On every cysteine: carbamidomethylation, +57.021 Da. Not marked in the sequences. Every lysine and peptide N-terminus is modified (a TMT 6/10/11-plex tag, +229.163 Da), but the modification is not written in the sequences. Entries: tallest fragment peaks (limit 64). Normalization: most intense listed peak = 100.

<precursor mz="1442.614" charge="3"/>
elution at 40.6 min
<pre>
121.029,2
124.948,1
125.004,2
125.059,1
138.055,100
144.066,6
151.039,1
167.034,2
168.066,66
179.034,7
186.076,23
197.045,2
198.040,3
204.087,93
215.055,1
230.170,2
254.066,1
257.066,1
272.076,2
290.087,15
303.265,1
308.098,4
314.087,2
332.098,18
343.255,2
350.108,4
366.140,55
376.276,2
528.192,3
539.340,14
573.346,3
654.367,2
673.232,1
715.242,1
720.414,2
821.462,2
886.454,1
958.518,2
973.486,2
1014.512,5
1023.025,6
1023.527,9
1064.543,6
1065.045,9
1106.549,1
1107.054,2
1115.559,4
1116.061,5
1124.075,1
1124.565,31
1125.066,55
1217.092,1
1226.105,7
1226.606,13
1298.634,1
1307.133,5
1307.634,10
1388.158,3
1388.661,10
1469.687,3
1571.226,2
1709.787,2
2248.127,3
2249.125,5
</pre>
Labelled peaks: 376.28 = y1, 539.34 = y2, 654.37 = y3, 886.45 = y5, 973.49 = y6, 343.26 = b1, 573.35 = b3, 720.41 = b4, 821.46 = b5, 958.52 = b6, 1307.63 = y9-H2O, 138.06 = HexNAc fragment, 144.07 = HexNAc fragment, 168.07 = HexNAc-2H2O, 186.08 = HexNAc-H2O, 204.09 = HexNAc, 366.14 = HexHexNAc, 528.19 = Hex2HexNAc, 1023.03 = Y0++, 1124.57 = Y1++, 1226.11 = Y2++, 1307.13 = Y3++, 1388.16 = Y4++, 2248.13 = Y1, 230.17 = cleaved tag, 1023.53 = Y0++ iso1, 1125.07 = Y1++ iso1, 1226.61 = Y2++ iso1, 1388.66 = Y4++ iso1, 2249.13 = Y1 iso1
Rank 1: LTEFTHNSTMDYK carrying about 2279 Da of N-glycan of unsettled composition, taking the precursor as the M+2 isotope peak (90%)

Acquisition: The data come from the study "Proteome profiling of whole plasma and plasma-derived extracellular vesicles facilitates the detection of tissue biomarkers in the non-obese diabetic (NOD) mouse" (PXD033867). Sample: Mus musculus. Plasma from pre-diabetic NOD mice (a type 1 diabetes model) was profiled as whole depleted plasma and as plasma-derived extracellular vesicle fractions. The aim was to test whether parallel analysis increases proteome depth and helps find tissue-enriched proteins. Plasma depleted of albumin, transferrin and IgG, TMT 10-plex labelled, peptides fractionated by HiRIEF (IPG 3-10), then LC-MS/MS on Q Exactive HF. Conditions of this sample: strain: NOD; fraction: HiRIEF fraction 01. The sample was digested using trypsin. Data were collected with HCD fragmentation on Q Exactive HF.